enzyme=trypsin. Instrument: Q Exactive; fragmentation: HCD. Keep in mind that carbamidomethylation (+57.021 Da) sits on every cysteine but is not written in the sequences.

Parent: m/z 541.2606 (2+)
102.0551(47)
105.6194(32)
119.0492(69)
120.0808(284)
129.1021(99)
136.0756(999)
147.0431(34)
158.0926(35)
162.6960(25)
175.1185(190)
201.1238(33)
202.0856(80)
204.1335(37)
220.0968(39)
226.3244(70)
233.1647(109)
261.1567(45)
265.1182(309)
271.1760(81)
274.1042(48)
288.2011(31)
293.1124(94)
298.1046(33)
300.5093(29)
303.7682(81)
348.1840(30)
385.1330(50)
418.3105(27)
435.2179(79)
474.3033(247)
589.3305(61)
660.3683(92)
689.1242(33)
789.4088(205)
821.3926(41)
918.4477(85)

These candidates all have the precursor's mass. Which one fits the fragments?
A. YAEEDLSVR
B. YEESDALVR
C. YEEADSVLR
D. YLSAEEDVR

Candidate C: YEEADSVLR. The counts of b and y ions that match are 4 for A, 5 for B, 8 for C and 3 for D.

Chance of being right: 99%
Annotation:
175.1185 y1
288.2011 y2
474.3033 y4
589.3305 y5
660.3683 y6
789.4088 y7
918.4477 y8
293.1124 b2
158.0926 y1-17
271.1760 y2-17
265.1182 a2
274.1042 internal-ADS
102.0551 E immonium
136.0756 Y immonium